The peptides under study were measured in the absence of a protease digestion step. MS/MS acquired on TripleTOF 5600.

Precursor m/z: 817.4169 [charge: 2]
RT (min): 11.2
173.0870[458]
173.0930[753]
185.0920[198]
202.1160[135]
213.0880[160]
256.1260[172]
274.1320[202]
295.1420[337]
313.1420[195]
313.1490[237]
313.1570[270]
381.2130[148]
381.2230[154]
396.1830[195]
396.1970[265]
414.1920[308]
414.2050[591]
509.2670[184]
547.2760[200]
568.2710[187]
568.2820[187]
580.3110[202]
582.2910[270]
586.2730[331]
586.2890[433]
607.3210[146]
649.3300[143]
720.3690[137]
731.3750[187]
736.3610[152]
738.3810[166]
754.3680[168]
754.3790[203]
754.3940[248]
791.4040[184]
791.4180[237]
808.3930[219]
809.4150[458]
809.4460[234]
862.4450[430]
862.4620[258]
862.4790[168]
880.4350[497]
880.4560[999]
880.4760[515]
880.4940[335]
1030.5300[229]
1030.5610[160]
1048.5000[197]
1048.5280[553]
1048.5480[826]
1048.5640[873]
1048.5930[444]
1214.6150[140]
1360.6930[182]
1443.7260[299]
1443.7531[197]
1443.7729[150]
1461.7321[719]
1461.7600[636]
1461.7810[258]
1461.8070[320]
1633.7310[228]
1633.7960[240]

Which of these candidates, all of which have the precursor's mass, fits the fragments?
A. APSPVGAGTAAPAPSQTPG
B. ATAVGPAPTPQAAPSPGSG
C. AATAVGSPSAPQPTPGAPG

The answer is A. In terms of matched b and y ions, the counts are 12 for A, 2 for B and 2 for C.

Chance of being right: 0.99
Marked peaks: y2 +PG (173.0930), y6 (586.2890), y8 +PA (754.3680), b3 +APS (256.1260), b6 +PVG (509.2670), b7 +A (580.3110), b9 +GT (738.3810), b10 +A (809.4150), b11 +A (880.4560), b13 +PA (1048.5480), b16 +PSQ (1360.6930), b17 +T (1461.7321), y6-H2O (568.2710), y8-H2O (736.3610), b9-H2O (720.3690), b10-H2O (791.4040), b11-H2O (862.4450), b13-H2O (1030.5300), b15-H2O (1214.6150), b17-H2O (1443.7260), PSQ-H2O internal (295.1420), PSQ internal (313.1490), PSPV internal (381.2130), PAPSQT internal (582.2910)